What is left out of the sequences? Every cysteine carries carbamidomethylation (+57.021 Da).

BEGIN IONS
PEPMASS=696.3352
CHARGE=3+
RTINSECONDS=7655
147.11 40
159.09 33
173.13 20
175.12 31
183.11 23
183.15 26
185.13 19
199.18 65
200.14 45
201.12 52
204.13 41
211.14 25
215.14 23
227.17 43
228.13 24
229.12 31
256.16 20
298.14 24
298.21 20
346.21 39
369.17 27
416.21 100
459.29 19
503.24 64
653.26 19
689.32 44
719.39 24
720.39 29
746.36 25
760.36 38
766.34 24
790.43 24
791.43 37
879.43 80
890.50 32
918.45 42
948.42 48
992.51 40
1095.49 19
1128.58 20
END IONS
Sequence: ILSGHQDQIFGMAWSPDGK - 90%
Calculated mass: 2085.9942 Da | Error: -5.0 ppm | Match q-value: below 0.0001 | Source protein: Coronin (CORO7, A0A671Y994) | Residues: 636-654 | Precursor neutral mass: 2085.984 Da | Order not shown by the fragments: S3-Q8, G11-M12, P16-D17
Fragment ions: {"416.21": "y4", "879.43": "b8", "199.18": "a2", "503.24": "y5", "201.12": "internal-LS", "948.42": "y9", "689.32": "y6", "227.17": "b2", "204.13": "y2", "992.51": "b9", "147.11": "y1", "760.36": "y7", "159.09": "Imm-W", "183.11": "internal-LS-H2O", "173.13": "internal-LS-CO", "1095.49": "y10"}

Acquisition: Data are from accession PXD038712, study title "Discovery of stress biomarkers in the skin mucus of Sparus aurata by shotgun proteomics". Sample source (organism): Sparus aurata. Conditions of this sample: material: skin mucus; treatment: hypoxia. Protease: trypsin. The data come from Q Exactive.